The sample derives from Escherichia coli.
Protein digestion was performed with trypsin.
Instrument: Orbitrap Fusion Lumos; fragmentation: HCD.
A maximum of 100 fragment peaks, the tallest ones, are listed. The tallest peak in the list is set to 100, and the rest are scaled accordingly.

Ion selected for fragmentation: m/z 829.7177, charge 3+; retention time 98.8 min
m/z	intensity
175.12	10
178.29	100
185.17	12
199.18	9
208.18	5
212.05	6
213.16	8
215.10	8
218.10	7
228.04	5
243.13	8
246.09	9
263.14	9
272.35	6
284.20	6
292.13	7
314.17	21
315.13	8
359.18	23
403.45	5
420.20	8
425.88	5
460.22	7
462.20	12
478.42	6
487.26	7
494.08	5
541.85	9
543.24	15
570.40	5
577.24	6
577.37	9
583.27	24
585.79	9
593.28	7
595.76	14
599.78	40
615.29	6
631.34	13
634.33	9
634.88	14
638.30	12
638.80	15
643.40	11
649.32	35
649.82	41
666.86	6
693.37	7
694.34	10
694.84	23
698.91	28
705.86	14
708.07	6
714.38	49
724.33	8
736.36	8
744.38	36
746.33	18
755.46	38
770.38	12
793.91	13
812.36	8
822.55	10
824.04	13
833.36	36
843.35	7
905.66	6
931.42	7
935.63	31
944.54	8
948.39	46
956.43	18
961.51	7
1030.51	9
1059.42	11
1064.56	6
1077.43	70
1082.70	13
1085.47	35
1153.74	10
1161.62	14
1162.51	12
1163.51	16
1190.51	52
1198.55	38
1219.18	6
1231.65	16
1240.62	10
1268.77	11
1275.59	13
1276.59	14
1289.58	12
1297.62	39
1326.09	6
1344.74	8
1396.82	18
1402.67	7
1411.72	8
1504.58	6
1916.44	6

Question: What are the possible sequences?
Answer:
1) GLHPDC(cam)YIELVIEDSYYNMR: very strong, 99%

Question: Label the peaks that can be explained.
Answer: 175.12 -> y1; 420.20 -> y3; 583.27 -> y4; 746.33 -> y5; 833.36 -> y6; 948.39 -> y7; 1077.43 -> y8; 1190.51 -> y9; 595.76 -> y9++; 1289.58 -> y10; 1402.67 -> y11; 843.35 -> b7; 956.43 -> b8; 1085.47 -> b9; 543.24 -> b9++; 1198.55 -> b10; 599.78 -> b10++; 1297.62 -> b11; 649.32 -> b11++; 705.86 -> b12++; 770.38 -> b13++; 1059.42 -> y8-H2O; 824.04 -> prec-NH3+++; 649.82 -> b11++ isotope

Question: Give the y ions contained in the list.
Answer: y1, y3, y4, y5, y6, y7, y8, y9, y10 and y11.

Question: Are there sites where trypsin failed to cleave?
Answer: The peptide contains none.

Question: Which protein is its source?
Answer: Peptidase T (pepT, P65804), residues 304 to 323.

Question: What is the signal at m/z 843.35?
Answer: m/z 843.35, ion b7, the first 7 residues (GLHPDCY), charge 1+.